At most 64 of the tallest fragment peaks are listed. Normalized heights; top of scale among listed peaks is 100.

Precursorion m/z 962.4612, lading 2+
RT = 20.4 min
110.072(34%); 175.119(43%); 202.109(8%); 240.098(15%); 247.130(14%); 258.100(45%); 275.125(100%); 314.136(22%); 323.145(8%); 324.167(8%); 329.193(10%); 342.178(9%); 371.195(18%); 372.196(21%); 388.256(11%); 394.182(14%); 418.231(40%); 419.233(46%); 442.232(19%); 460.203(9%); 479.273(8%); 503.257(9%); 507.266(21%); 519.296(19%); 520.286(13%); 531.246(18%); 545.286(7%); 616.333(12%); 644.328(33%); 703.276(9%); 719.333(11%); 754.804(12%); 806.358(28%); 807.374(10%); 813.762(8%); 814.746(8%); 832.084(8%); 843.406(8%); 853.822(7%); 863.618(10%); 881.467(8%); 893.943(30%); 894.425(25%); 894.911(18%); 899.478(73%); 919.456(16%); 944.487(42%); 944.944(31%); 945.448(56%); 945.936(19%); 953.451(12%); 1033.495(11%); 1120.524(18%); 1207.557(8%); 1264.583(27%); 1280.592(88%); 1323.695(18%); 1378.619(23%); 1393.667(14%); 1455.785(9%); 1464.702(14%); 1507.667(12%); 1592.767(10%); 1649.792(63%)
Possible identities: {"HHGGAALPSSSVNAAYNDR": 0.90}
Mods: none
Formula: C80H122N28O28
Explained intensity: 35%
Cleavages seen: 6 of 18
Neutral mass: 1922.908 Da
Stretches of unproven order: G4-A5, P8-D18
Fragment ions: [(110.072, "imm. H"), (175.119, "y1"), (247.130, "a2"), (275.125, "b2"), (314.136, "b3-H2O"), (323.145, "internal-HGGA"), (460.203, "b5"), (531.246, "b6"), (616.333, "a7"), (644.328, "b7"), (953.451, "p-H2O++"), (1280.592, "y12"), (1393.667, "y13"), (1464.702, "y14"), (1592.767, "y16"), (1649.792, "y17")]

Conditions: Digestion was done with trypsin. Instrument | Q Exactive.